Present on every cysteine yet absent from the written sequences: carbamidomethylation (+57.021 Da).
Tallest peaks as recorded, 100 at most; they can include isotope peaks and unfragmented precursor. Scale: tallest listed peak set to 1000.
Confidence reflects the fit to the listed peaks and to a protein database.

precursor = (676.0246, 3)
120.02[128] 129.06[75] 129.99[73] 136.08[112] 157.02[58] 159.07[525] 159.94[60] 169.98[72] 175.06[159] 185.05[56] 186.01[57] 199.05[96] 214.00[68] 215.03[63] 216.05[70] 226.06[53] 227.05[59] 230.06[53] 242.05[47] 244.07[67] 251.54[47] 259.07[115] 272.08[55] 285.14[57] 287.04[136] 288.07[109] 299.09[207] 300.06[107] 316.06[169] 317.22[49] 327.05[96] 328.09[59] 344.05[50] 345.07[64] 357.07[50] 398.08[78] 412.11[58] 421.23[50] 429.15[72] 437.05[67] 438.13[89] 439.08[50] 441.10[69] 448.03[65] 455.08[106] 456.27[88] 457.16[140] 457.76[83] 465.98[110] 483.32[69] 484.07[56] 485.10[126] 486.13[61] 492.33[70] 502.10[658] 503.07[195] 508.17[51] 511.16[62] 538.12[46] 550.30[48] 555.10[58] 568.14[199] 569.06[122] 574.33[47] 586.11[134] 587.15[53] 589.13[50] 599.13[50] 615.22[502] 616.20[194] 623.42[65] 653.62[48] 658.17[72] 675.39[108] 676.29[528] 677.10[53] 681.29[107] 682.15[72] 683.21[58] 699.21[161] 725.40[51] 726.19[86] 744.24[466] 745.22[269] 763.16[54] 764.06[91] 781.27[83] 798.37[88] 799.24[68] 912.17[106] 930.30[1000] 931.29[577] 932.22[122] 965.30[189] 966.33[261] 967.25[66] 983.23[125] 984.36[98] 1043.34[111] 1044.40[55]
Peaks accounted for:
175.06	y1
502.10	y4
615.22	y5
744.24	y6
930.30	y7
1043.34	y8
244.07	b2
345.07	b3
586.11	b5
699.21	b6
798.37	b7
983.23	b9
287.04	y2-NH3
485.10	y4-NH3
726.19	y6-H2O
327.05	b3-H2O
455.08	b4-H2O
568.14	b5-H2O
681.29	b6-H2O
781.27	b7-NH3
966.33	b9-NH3
216.05	a2
159.07	immonium W
503.07	y4 13C
587.15	b5 13C
616.20	y5 13C
745.22	y6 13C
931.29	y7 13C
967.25	b9-NH3 13C
984.36	b9 13C
1044.40	y8 13C
Proposed peptide: ENTQLLVNAIWELPTER, probability 99%
Calculated monoisotopic mass: 2025.0531 Da | Error: -0.6 ppm | Intensity explained: 55% | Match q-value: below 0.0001

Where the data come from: Species listed for the study: Drosophila melanogaster and Homo sapiens. Digestion was done with trypsin. What were the spectra measured on? Orbitrap Fusion. Fragment masses are of low resolution, good to about 0.5 m/z.